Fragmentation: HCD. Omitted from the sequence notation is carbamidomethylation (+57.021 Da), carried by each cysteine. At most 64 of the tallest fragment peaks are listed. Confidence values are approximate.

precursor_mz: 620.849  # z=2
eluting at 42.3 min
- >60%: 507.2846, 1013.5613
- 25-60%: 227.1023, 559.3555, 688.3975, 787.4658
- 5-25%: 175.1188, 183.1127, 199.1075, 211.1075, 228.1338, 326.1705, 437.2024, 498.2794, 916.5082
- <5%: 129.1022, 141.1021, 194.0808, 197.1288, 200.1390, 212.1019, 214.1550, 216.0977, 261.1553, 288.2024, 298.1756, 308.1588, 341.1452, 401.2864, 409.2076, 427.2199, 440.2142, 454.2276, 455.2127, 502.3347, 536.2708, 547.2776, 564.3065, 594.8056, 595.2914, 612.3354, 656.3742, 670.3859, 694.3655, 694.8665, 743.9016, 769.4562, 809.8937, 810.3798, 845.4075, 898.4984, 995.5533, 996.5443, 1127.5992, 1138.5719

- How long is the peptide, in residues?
  11 residues in total.

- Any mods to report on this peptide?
  No, there is none to report.

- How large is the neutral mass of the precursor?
  Neutral mass: 1239.683 Da; formula: (m/z − 1.00728) × 2.

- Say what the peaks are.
  y1 +R	175.1188
y2 +I	288.2024
y3 +L	401.2864
y4 +T	502.3347
y5 +G	559.3555
y6 +E	688.3975
y7 +V	787.4658
y8 +E	916.5082
y9 +P	1013.5613
y9^2	507.2846
y10 +N	1127.5992
y10^2	564.3065
b2 +LN	228.1338
b4 +PE	454.2276
y6-18	670.3859
y7-18	769.4562
y8-18	898.4984
y9-18	995.5533
y9-18^2	498.2794
b2-17	211.1075
b3-17	308.1588
b4-17	437.2024
b5-17	536.2708
a2	200.1390
parent-17^2	612.3354
int. PE-28	199.1075
int. NP	212.1019
int. PE	227.1023
int. PEV	326.1705
int. NPE	341.1452
int. NPEV	440.2142
int. PEVE	455.2127

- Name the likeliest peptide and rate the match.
  LNPEVEGTLIR, confident, 99%

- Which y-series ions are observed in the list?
  y1, y2, y3, y4, y5, y6, y7, y8, y9 and y10.

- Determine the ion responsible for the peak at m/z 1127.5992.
  mz=1127.5992; ion=y10; description=the last 10 residues (NPEVEGTLIR), charge 1+

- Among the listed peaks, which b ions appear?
  b2 and b4.